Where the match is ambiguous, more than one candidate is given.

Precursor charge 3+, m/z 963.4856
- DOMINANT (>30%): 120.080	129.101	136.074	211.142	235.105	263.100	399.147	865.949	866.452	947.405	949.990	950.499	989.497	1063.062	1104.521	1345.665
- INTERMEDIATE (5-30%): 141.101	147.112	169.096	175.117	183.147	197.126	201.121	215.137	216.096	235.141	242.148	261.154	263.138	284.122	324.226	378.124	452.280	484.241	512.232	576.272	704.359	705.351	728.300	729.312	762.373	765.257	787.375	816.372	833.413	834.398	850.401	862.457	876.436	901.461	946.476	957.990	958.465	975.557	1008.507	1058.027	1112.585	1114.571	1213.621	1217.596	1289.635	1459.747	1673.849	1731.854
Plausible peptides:
1. YVPADDLTDPAPATTFTHLDATTVLSR (highly likely)
Theoretical neutral mass: 2887.4240 Da; Matched intensity: 34%; Cleavages seen: 10 of 26; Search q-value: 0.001; Precursor neutral mass: 2887.435 Da; Order not shown by the fragments: Y1-V2, P3-D6, T8-D9, P12-F16, H18-L19, D20-S26
Explained peaks: 120.080 imm(F), 136.074 imm(Y), 175.117 y1+, 235.141 a2+, 263.138 b2+, 284.122 int. PAD, 399.147 int. PADD, 512.232 int. PADDL, 862.457 y8+, 865.949 y16++, 866.452 y16++ iso1, 901.461 y17++, 949.990 y18++, 950.499 y18++ iso1, 1058.027 y20++, 1112.585 y10+, 1114.571 y21++, 1213.621 y11+

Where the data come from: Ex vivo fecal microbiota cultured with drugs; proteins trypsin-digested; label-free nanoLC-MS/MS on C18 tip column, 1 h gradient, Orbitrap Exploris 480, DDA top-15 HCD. Conditions of this sample: organism: human gut metagenome; material: feces (ex vivo cultured gut microbiota). Digestion was done with trypsin. Measured on Orbitrap Exploris 480 (HCD).